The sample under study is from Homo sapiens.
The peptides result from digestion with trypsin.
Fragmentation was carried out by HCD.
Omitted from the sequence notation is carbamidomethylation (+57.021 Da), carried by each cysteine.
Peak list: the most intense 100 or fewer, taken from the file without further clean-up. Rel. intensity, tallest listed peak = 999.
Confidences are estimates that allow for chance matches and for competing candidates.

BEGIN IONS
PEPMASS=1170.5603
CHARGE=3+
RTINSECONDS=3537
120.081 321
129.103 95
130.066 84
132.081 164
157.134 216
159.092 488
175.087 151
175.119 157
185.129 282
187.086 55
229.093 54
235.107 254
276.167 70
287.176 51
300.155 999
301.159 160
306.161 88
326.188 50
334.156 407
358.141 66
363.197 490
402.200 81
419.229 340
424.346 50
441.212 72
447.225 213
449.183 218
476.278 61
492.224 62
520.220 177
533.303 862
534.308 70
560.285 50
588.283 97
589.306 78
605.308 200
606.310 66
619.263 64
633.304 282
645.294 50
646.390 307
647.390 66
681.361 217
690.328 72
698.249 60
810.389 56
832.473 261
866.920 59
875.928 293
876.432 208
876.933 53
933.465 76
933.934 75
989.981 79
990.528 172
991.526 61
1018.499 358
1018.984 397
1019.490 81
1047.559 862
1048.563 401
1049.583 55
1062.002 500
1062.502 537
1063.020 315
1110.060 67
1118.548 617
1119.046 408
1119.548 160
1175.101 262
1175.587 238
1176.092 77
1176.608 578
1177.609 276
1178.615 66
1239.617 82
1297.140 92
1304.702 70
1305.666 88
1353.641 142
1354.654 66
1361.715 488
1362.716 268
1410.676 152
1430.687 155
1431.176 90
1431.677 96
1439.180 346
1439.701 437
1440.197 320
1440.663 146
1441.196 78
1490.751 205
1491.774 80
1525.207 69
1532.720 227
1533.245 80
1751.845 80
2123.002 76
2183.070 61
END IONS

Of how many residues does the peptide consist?
It has 32 residues.

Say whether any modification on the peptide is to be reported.
Negative.

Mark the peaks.
175.119 y1, 276.167 y2, 363.197 y3, 476.278 y4, 533.303 y5, 646.390 y6, 832.473 y7, 990.528 y9, 1047.559 y10, 1176.608 y11, 1304.702 y12, 1361.715 y13, 681.361 y13++, 1490.751 y14, 810.389 y15++, 875.928 y16++, 989.981 y18++, 1018.499 y19++, 2123.002 y20, 1062.002 y20++, 1118.548 y21++, 1175.101 y22++, 1239.617 y23++, 1353.641 y25++, 1410.676 y26++, 1439.180 y27++, 185.129 b2, 300.155 b3, 447.225 b4, 633.304 b5, 690.328 b6, 866.920 y16-H2O++, 1430.687 y27-NH3++, 157.134 a2, 419.229 a4, 605.308 a5, 229.093 internal-NN, 306.161 internal-FW-CO, 334.156 internal-FW, 449.183 internal-DFW, 520.220 internal-ADFW, 120.081 imm(F), 159.092 imm(W), 301.159 b3 isotope, 534.308 y5 isotope, 606.310 a5 isotope, 647.390 y6 isotope, 876.432 y16++ isotope, 876.933 y16++ 2nd isotope, 991.526 y9 isotope, 1048.563 y10 isotope, 1062.502 y20++ isotope, 1119.046 y21++ isotope, 1119.548 y21++ 2nd isotope, 1177.609 y11 isotope, 1178.615 y11 2nd isotope, 1362.716 y13 isotope, 1431.176 y27-NH3++ isotope, 1431.677 y27-NH3++ 2nd isotope

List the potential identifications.
LADFWGNNNEILSGLDMEEGKEGGTWLGISTR (confidence 0.99)

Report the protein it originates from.
Transport and Golgi organization protein 2 homolog (TANGO2, Q6ICL3), residues 36 to 67.